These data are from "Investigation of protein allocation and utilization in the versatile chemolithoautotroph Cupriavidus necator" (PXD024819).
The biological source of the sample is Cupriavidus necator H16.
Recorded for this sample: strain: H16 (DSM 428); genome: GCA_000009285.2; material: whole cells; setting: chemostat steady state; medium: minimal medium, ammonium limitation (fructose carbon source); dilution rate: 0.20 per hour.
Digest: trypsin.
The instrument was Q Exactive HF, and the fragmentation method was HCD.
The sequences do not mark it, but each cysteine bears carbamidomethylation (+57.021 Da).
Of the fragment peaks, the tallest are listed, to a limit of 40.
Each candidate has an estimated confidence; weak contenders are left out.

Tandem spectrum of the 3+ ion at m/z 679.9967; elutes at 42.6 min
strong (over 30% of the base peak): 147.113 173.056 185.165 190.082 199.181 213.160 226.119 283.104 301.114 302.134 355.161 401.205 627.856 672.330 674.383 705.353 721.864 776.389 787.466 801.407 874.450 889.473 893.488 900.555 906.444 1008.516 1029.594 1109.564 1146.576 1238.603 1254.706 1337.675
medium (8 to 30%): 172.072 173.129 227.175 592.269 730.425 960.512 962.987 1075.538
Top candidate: DGQVSDVVETDYGYHIIK (prob. 99%)
Theoretical neutral mass: 2036.9691 Da
Precursor error: -0.4 ppm
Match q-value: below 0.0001
Taxon: Cupriavidus necator
Precursor neutral mass: 2036.968 Da
Labelled peaks: 147.113 = y1, 173.056 = b2, 283.104 = b3-H2O, 301.114 = b3, 302.134 = internal VSD, 401.205 = internal VSDV, 730.425 = y6, 776.389 = y13 2+, 893.488 = y7, 1008.516 = y8, 1109.564 = y9, 1238.603 = y10, 1337.675 = y11
Probably co-isolated: LVADALALDASGSR, 2+, precursor 679.87. Ions: 213.160 = b2, 592.269 = y6, 705.353 = y7, 889.473 = y9, 960.512 = y10, 1075.538 = y11, 1146.576 = y12